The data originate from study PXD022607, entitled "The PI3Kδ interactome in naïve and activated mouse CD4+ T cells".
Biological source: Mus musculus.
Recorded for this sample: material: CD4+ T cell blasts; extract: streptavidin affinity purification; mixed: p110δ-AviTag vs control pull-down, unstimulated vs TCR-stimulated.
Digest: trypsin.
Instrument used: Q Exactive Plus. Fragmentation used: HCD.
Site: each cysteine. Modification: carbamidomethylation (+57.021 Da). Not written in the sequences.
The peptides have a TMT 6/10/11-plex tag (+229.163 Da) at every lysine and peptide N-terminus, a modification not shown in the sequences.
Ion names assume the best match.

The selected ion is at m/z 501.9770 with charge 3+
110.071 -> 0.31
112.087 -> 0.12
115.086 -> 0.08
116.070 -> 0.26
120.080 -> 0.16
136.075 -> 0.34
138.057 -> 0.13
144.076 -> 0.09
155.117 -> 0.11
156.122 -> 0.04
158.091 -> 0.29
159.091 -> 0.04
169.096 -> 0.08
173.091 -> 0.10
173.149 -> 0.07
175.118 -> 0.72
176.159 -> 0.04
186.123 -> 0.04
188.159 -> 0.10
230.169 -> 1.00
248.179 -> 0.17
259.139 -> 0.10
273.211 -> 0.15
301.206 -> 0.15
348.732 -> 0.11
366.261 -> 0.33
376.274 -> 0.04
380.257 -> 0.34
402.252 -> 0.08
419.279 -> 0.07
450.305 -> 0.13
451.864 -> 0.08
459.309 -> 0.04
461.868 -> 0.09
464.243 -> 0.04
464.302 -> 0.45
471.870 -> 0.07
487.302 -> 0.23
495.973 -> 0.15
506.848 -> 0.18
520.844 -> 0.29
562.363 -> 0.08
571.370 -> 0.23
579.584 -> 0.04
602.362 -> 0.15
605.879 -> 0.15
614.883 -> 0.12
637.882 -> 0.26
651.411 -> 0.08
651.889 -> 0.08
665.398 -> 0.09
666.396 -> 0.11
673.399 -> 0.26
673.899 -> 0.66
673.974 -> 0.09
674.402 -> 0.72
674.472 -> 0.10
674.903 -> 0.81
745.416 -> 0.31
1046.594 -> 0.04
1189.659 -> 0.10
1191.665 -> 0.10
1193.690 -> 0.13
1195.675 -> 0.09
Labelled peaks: 175.12 y1 +R, 464.24 y4 +TST, 745.42 y7 +PAL, 602.36 y9²⁺ +TK, 301.21 b1 +A, 402.25 b2 +T, 380.26 b3²⁺ +K, 464.30 b5²⁺ +PA, 520.84 b6²⁺ +L, 571.37 b7²⁺ +T, 614.88 b8²⁺ +S, 158.09 y1-NH3, 259.14 y2-NH3, 562.36 b7-H2O²⁺, 605.88 b8-H2O²⁺, 273.21 a1, 495.97 precursor-H2O³⁺, 112.09 immonium R-NH3, 230.17 cleaved tag
Shortlist:
- ATKPALTSTR | near certain, 99%
Modified residues: only the fixed ones; Chemical formula: C60[13C]8H120N16[15N]2O19; Theoretical neutral mass: 1502.9186 Da; Precursor mass error: -6.3 ppm; Organism: Mus musculus; Measured neutral mass: 1502.909 Da; Stretches of unproven order: P4-A5